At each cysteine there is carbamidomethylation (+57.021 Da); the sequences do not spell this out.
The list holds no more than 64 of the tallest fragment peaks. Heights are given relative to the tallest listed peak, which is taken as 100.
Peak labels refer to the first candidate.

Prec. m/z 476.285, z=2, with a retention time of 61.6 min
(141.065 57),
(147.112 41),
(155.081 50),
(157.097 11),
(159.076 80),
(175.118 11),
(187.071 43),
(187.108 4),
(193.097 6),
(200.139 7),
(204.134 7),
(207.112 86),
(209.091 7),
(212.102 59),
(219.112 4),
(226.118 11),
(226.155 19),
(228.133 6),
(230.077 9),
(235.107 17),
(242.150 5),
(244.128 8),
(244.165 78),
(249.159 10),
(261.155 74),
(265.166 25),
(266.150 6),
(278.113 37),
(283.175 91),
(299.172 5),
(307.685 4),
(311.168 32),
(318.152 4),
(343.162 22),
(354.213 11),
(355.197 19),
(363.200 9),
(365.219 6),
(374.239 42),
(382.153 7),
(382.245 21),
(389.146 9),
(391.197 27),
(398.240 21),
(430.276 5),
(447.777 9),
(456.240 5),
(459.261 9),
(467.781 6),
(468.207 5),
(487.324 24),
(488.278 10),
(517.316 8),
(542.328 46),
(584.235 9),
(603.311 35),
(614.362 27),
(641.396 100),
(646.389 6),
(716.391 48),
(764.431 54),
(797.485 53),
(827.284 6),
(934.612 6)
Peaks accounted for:
- y1, 147.112
- b2, 155.081
- b3, 212.102
- y2-H2O, 226.155
- y2, 244.165
- a4, 283.175
- int GLQ, 299.172
- b4, 311.168
- y3-H2O, 354.213
- y3-NH3, 355.197
- int VGLQ, 398.240
- y9++, 447.777
- y5, 542.328
- y6, 641.396
- y8, 797.485
Top candidate: GPGVVGLQPK - secure, 99%
Elemental formula: C43H74N12O12 | Theoretical neutral mass: 950.5549 Da | Share of listed intensity explained: 40% | Protein: Protein ApaG (apaG, Q6MK56) | Taxon: Bdellovibrio bacteriovorus | Order not shown by the fragments: G6-Q8

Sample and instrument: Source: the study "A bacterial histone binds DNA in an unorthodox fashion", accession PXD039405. The study tests whether the histone-fold protein Bd0055 is an abundant chromatin component in the predatory bacterium Bdellovibrio bacteriovorus. Label-free proteomics was done on whole cell extracts of attack-phase cells and on sucrose-gradient fractions (soluble top fraction versus nucleoid fraction) to measure protein abundance and nucleoid enrichment. This deposit holds whole cell extract runs and top-fraction runs, each in duplicate. Sample details: organism: Bdellovibrio bacteriovorus; material: cells; extract: whole cell extract; method: Q Exactive, HCD, 120 min gradient. enzyme=trypsin. Acquired with HCD fragmentation.